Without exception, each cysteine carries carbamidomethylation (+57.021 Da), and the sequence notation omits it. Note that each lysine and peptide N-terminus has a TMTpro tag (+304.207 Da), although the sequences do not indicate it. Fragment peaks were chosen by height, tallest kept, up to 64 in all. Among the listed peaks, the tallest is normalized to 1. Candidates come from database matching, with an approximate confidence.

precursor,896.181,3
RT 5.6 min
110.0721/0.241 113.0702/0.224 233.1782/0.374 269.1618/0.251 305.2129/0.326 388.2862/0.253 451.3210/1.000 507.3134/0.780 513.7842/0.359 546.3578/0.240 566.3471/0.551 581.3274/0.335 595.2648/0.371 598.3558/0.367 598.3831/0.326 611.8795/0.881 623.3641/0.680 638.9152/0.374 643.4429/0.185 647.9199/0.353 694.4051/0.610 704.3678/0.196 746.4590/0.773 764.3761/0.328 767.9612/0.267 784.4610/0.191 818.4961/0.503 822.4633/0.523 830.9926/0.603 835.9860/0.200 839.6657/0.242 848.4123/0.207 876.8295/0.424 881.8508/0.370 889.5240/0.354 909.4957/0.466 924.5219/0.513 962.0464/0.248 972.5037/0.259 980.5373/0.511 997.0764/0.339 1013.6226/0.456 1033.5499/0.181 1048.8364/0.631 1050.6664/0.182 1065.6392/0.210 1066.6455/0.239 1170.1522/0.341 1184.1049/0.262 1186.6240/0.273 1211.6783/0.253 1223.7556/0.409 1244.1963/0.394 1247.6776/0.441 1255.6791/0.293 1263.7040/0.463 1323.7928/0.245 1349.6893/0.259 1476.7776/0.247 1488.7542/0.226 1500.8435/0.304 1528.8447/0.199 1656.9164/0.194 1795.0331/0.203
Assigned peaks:
305.2129 → whole tag
451.3210 → y1
507.3134 → b3(2+)
566.3471 → y2
581.3274 → b2
623.3641 → y3
643.4429 → int KPL
694.4051 → y4
767.9612 → b8(2+)
818.4961 → b9(2+)
822.4633 → y6
889.5240 → b11(2+)
909.4957 → y7
924.5219 → b12-NH3(2+)
980.5373 → y8
997.0764 → b14(2+)
1013.6226 → b3
1033.5499 → y9-H2O
1223.7556 → b5
1349.6893 → y12-NH3
1656.9164 → y15-NH3
Interpretation: EFKPLPGR(+0.98)TAASGAAGDK (prob. 0.90)
Elemental formula: C101[13C]21H199N25[15N]6O35 | Monoisotopic mass: 2685.5272 Da | Matched intensity: 40% | Bond coverage: 12 of 17 | Protein match: Cytoskeleton-associated protein 5 (CKAP5, Q14008) | Species: Homo sapiens | Precursor neutral mass: 2685.521 Da | Residues whose order the peaks leave open: E1-F2, P4-L5, P6-R8, G13-A14

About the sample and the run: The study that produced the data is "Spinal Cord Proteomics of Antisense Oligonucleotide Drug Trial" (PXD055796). The sample was taken from Homo sapiens. Sample details: run type: fraction series; material: spinal cord tissue; extract: high-pH reversed-phase peptide fraction; fraction: 06. The protease used was trypsin. Acquired on Orbitrap Astral with HCD.